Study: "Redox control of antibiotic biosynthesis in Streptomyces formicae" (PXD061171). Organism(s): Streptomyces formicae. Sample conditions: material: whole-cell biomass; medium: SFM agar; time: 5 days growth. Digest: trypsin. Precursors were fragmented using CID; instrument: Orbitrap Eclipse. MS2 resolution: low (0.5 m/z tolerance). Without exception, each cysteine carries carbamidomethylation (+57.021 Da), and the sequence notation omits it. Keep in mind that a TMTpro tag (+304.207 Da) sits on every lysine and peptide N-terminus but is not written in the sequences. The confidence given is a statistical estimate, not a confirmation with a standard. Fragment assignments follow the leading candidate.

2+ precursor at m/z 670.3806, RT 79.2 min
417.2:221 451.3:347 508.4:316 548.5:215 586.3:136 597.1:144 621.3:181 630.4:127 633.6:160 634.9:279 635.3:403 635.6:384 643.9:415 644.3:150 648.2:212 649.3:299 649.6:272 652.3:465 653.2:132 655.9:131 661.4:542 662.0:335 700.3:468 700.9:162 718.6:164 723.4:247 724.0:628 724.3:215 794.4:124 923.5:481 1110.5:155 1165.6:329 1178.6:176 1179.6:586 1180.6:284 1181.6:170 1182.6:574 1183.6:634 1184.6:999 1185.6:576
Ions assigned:
- y3, 417.2
- precursor-18(2+), 661.4
- b4, 723.4
- b5, 794.4
- b6, 923.5
- b8, 1165.6
Assignment: GTFLAELER
Match probability: 90%
Alternative assignments: none in contention
Mods: only the fixed ones
Calculated monoisotopic mass: 1338.7468 Da
Precursor error: -0.1 ppm
Intensity explained: 15%
Backbone bonds with an ion: 4 of 8
From protein: DUF676 domain-containing protein (KY5_3666, A0A291QB45)
Location: 233-241
Taxon: Streptomyces formicae
Residues the ladder does not order: G1-L4, L7-E8